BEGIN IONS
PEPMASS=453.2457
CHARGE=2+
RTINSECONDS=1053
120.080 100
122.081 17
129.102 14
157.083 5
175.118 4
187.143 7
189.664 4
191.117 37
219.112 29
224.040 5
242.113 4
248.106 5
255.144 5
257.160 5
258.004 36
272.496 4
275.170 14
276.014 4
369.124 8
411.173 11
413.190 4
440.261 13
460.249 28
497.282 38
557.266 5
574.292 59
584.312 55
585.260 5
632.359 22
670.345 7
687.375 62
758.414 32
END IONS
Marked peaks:
y2 +QK: 275.170
y4 +GQ: 460.249
y5 +N: 574.292
y6 +I: 687.375
y7 +A: 758.414
b2 +FA: 219.112
y1-H2O: 129.102
y2-H2O: 257.160
y5-NH3: 557.266
y6-NH3: 670.345
a2: 191.117
F immonium: 120.080
Rank 1: FAINGQQK
Match probability: 0.99
Modifications: none
Monoisotopic mass: 904.4767 Da
Intensity explained: 60%
Bonds covered: 5 of 7
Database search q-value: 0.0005
Observed mass: 904.477 Da

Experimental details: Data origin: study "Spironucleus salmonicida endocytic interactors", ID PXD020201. Material from Spironucleus salmonicida was analysed. Experimental condition: extract: native anti-HA co-immunoprecipitation eluate. Protein digestion was performed with trypsin. Instrument for these spectra: Orbitrap Fusion Lumos.